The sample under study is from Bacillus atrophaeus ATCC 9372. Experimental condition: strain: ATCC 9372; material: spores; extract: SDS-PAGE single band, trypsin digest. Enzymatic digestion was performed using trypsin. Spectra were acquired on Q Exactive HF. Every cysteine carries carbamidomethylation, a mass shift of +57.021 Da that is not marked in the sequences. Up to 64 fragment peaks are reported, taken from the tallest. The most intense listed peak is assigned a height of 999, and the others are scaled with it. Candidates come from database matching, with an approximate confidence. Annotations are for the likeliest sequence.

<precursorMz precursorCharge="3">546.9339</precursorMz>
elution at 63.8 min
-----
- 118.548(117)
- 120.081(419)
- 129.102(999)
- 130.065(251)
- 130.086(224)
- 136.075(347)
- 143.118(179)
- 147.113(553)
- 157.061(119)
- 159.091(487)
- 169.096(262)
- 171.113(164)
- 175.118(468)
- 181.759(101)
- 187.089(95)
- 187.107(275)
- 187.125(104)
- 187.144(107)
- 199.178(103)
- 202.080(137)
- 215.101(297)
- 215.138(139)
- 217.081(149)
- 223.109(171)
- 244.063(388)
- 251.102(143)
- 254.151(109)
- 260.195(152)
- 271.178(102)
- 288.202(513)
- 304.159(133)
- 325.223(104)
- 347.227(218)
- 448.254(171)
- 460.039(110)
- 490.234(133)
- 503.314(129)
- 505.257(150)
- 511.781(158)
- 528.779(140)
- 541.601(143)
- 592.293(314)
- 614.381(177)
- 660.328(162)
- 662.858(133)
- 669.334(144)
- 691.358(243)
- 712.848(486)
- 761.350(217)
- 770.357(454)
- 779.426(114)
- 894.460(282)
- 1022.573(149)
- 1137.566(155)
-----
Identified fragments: immonium F = 120.081; y1-H2O = 129.102; y1-NH3 = 130.086; y1 = 147.113; a2 = 187.107; b2 = 215.101; y4-NH3^2 = 215.138; y2 = 260.195; y3 = 347.227; y5 = 503.314; y9^2 = 511.781; y12-H2O^2 = 660.328; y12^2 = 669.334; y13^2 = 712.848; y14-H2O^2 = 761.350; y14^2 = 770.357; y7 = 779.426; y8 = 894.460; y10 = 1137.566
Peptide matches:
1. VDSEADKDFEGVSIK	0.99
PTMs: none
Chemical formula: C70H111N17O28
Error: +0.9 ppm
Share of listed intensity explained: 45%
Bonds covered: 11 of 14
Taxon: Bacillus atrophaeus
Stretches of unproven order: E4-A5, F9-E10, G11-V12